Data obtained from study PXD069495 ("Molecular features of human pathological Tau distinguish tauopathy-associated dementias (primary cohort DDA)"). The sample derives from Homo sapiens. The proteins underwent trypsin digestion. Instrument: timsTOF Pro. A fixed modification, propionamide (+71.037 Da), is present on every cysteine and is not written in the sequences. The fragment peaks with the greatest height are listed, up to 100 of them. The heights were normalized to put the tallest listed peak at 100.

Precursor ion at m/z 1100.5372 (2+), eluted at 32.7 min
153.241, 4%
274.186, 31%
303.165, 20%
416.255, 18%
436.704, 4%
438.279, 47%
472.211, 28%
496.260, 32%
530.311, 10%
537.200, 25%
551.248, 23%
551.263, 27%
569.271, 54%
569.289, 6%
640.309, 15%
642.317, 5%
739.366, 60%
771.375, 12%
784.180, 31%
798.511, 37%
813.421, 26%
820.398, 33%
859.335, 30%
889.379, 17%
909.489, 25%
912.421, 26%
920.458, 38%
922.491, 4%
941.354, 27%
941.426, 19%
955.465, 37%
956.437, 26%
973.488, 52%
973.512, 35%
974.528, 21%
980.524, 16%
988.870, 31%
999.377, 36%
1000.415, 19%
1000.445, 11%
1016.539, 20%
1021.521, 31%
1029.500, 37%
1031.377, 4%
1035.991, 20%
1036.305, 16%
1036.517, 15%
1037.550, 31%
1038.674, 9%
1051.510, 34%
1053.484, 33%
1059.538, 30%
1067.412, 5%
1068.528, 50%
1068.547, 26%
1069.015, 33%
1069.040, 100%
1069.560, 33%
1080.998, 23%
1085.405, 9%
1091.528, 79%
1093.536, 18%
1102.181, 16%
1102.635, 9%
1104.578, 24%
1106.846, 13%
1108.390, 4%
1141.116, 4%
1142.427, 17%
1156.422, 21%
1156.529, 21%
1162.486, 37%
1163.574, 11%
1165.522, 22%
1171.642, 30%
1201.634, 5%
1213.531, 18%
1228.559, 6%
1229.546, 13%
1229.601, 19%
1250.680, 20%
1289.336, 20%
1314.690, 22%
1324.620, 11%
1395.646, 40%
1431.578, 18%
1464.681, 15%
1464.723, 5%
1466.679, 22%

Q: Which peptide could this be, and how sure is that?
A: SGSHTVAVM(ox)NVGAPAAGM(ox)NAAVR
Probability correct: 99%

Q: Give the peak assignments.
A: 274.186 -> y2, 416.255 -> y4, 530.311 -> y5, 973.488 -> y10, 569.271 -> b6, 640.309 -> b7, 739.366 -> b8, 1000.445 -> b10, 1156.529 -> b12, 1324.620 -> b14, 1395.646 -> b15, 1466.679 -> b16, 909.489 -> y10-CH4SO, 956.437 -> y10-NH3, 980.524 -> y11-CH4SO, 551.263 -> b6-H2O, 1163.574 -> b13-CH4SO, 1068.528 -> prec-CH4SO++, 1091.528 -> prec-H2O++

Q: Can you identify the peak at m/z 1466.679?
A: The identity of the m/z 1466.679 peak is b16: the first 16 residues (SGSHTVAVMNVGAPAA), charge 1+.

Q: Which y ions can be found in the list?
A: y2, y4, y5 and y10.

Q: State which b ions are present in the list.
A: b6, b7, b8, b10, b12, b14, b15 and b16.